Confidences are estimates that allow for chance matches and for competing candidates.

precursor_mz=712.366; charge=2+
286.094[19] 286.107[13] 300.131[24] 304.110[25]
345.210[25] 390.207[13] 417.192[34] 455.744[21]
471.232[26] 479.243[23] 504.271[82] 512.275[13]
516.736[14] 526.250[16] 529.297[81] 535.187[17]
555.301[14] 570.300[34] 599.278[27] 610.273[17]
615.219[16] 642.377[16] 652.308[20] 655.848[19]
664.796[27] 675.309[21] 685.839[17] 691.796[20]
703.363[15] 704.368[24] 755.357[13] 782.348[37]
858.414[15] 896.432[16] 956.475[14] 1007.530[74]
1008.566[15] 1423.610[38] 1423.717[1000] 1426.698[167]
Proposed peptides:
1) STDLPHMIPSPTK	high, 99%
Modifications: none; Calculated monoisotopic mass: 1422.7177 Da; Cleavages seen: 6 of 12; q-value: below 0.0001; Protein's organism: Caulobacter vibrioides; Specificity: one end was not made by the enzyme
Labelled peaks: 286.107: b3-H2O; 304.110: b3; 345.210: y3; 417.192: b4; 455.744: y8 2+; 479.243: int LPHM; 504.271: y9 2+; 512.275: y5-NH3; 529.297: y5; 642.377: y6; 703.363: precursor-H2O 2+; 782.348: b7; 1007.530: y9; 1423.717: precursor

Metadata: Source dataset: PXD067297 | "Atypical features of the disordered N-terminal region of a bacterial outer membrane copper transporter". Derived from Caulobacter vibrioides NA1000. Sample details: strain: NA1000; medium: PYE. The digest was prepared with trypsin. Measurements were performed with timsTOF Pro as the instrument.